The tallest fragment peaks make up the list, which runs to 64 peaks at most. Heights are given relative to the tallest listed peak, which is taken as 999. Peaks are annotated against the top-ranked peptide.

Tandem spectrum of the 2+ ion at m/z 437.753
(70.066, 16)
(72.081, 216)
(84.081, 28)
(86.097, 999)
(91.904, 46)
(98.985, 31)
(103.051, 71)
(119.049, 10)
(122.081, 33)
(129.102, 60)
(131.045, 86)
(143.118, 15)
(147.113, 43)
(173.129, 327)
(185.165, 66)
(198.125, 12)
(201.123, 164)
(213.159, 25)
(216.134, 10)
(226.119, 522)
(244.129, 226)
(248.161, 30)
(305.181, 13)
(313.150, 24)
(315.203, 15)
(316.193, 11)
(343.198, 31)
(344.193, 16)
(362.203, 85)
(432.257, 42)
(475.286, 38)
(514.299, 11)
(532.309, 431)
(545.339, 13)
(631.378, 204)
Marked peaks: 147.113 -> y_1+, 248.161 -> y_2+, 305.181 -> y_3+, 362.203 -> y_4+, 475.286 -> y_5+, 532.309 -> y_6+, 631.378 -> y_7+, 316.193 -> y_7++, 131.045 -> b_1+, 244.129 -> b_2+, 343.198 -> b_3+, 129.102 -> y_1-H2O+, 344.193 -> y_4-H2O+, 514.299 -> y_6-H2O+, 226.119 -> b_2-H2O+, 103.051 -> a_1+, 216.134 -> a_2+, 315.203 -> a_3+, 185.165 -> internal LV-CO, 213.159 -> internal LV, 72.081 -> imm V, 84.081 -> imm K-NH3, 86.097 -> imm L/I
Best match: (carb)-SLVGLGGTK (0.99)
PTMs: carbamylation on the N-terminus; Chemical formula: C37H67N11O13; Calculated monoisotopic mass: 873.4920 Da; Matched intensity: 82%; Backbone bonds with an ion: 8 of 8; Species: Homo sapiens; Measured neutral mass: 873.491 Da

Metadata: The sample under study is from Homo sapiens. The protease here was trypsin. Ion dissociation was performed by HCD.